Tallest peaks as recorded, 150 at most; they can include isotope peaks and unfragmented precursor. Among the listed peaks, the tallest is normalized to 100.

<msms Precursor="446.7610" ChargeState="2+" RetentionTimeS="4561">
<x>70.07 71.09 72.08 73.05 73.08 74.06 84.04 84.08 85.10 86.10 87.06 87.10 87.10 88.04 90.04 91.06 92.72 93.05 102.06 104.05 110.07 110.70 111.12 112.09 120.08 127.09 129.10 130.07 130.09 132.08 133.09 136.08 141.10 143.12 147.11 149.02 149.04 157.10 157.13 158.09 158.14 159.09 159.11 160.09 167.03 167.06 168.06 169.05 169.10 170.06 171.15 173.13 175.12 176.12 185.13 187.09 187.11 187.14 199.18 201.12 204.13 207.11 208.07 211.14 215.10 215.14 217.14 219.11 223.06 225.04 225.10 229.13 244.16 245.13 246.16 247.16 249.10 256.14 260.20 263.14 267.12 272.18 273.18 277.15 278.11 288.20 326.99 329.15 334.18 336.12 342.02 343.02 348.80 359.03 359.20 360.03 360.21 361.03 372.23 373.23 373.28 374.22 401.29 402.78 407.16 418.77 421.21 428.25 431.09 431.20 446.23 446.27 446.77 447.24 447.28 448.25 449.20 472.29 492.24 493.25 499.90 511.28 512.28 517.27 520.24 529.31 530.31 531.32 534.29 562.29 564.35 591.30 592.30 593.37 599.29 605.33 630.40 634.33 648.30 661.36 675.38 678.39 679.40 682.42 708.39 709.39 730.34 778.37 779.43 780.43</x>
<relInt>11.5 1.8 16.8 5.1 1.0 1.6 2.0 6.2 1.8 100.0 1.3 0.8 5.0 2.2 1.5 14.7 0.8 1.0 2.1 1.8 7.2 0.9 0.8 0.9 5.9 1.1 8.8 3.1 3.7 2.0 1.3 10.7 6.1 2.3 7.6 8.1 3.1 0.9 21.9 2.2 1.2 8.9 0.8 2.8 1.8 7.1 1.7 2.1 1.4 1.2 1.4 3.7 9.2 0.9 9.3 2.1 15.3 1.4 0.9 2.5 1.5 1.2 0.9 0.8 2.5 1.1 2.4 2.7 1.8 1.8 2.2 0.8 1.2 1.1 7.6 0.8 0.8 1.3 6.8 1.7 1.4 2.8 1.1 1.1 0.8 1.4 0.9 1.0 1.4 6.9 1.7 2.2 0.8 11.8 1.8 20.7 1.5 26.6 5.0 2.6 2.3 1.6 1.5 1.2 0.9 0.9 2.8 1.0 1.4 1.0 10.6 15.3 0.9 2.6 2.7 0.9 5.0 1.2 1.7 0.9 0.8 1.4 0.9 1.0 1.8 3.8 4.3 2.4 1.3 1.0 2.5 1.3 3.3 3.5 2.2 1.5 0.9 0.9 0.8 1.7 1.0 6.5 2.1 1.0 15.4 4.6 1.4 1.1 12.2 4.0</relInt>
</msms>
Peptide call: LAN[+0.9840]GYLLK
Posterior probability: 80%
Could also be: nothing close
Neutral mass: 891.507 Da
Annotated peaks: 84.08 K-17 immonium | 86.10 L/I immonium | 87.10 L/I immonium M+1 | 129.10 y1-18 | 130.09 y1-17 | 136.08 Y immonium | 147.11 y1 | 157.13 a2 | 158.14 a2 M+1 | 185.13 b2 | 260.20 y2 | 334.18 internal GYL | 336.12 internal N[+0.9840]GY | 373.28 y3 | 407.16 internal AN[+0.9840]GY | 449.20 internal N[+0.9840]GYL | 492.24 a5 | 520.24 b5 | 593.37 y5 | 708.39 y6 | 709.39 y6 M+1 | 779.43 y7 | 780.43 y7 M+1

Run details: Biological source: Arabidopsis thaliana. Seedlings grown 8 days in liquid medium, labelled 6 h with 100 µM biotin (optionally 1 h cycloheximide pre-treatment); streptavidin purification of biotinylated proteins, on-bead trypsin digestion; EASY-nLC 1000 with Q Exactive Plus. Experimental condition: material: seedlings; time: 8 days growth, 6 h biotin labelling; medium: liquid medium; extract: streptavidin-purified biotinylated proteins, on-bead trypsin digest. The protease used was trypsin. Instrument: Q Exactive Plus.